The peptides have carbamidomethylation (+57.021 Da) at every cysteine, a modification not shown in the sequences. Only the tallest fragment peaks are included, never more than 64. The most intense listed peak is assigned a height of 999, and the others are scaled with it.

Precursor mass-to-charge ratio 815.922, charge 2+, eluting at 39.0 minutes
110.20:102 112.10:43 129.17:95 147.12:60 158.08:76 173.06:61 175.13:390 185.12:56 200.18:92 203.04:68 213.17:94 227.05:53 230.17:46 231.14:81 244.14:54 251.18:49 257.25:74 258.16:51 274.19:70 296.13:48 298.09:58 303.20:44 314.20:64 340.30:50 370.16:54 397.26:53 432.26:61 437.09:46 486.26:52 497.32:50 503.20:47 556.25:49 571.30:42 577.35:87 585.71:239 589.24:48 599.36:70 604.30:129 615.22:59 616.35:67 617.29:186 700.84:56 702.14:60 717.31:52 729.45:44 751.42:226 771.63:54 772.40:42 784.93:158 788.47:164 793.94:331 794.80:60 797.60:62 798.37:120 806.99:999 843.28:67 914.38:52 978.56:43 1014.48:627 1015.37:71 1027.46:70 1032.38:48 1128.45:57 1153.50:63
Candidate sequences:
1) ETTERPEAITAGTVR - almost certain
Matched intensity: 61%
Bonds covered: 11 of 14
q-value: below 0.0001
Observed mass: 1629.829 Da
Residues whose order the peaks leave open: T3-E4, P6-E7, G12-T13
Labelled peaks:
parent-H2O++	806.99
y10	1014.48
y1	175.13
y11++	585.71
y14++	751.42
b5	617.29
y8	788.47
y6	604.30
b2-H2O	213.17
b2	231.14
y1-NH3	158.08
y2-NH3	257.25
y10 isotope	1015.37
b5-H2O	599.36
b9	1027.46
y2	274.19
a2	203.04
b7	843.28
b3-H2O	314.20
y4	432.26
b10	1128.45
y13++	700.84
b8	914.38
y5-NH3	486.26
a5	589.24
y5	503.20

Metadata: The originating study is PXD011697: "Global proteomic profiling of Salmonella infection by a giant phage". The sample analysed here came from Salmonella phage SPN3US. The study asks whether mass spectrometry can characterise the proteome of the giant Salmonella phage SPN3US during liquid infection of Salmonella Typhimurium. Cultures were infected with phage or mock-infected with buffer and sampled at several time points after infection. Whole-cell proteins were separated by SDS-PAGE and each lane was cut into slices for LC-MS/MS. Sample conditions: material: cells; medium: M9CA medium with glucose. For digestion, trypsin was used. Instrument: Orbitrap Fusion Lumos. Fragment m/z values are accurate only to about 0.5.